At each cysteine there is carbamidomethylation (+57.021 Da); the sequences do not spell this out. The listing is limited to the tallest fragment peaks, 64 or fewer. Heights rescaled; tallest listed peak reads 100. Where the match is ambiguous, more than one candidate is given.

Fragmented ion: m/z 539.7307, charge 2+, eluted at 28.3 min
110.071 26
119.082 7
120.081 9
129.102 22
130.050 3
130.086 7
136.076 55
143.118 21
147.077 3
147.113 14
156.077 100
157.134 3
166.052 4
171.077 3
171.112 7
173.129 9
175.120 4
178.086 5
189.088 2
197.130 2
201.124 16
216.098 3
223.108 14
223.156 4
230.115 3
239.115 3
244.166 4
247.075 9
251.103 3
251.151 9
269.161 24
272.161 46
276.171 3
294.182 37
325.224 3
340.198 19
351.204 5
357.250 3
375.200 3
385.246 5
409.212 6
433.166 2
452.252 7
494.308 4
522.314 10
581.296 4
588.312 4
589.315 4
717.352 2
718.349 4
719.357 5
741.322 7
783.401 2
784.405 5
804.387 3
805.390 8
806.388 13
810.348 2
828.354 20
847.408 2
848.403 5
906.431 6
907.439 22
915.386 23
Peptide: YSSCETGFK
Assignment confidence: confident
Not ruled out: -
Mods: only the fixed ones | Elemental formula: C46H67N11O17S | Precursor error: +2.9 ppm | Explained intensity: 33% | Backbone bonds with an ion: 8 of 8 | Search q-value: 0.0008 | Neutral mass: 1077.447 Da
Fragment assignments: {"147.113": "y1+ +K", "294.182": "y2+ +F", "351.204": "y3+ +G", "452.252": "y4+ +T", "581.296": "y5+ +E", "741.322": "y6+ +C", "828.354": "y7+ +S", "915.386": "y8+ +S", "251.103": "b2+ +YS", "129.102": "y1-H2O+", "130.086": "y1-NH3+", "276.171": "y2-H2O+", "810.348": "y7-H2O+", "223.108": "a2+", "120.081": "Imm-F", "136.076": "Imm-Y"}

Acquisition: Organism: Danio rerio. Tissue lysis in NP-40 buffer, reduction/alkylation, protein aggregation capture on magnetic beads, trypsin/LysC digestion, C18 desalting; nanoLC 50 cm C18, 195 min gradient, Orbitrap Exploris 480 DDA Top15 HCD. Conditions of this sample: material: gut; genotype: wild type. The protein sample was treated with trypsin for digestion. Mass spectrometer: Orbitrap Exploris 480. Fragmentation method: HCD.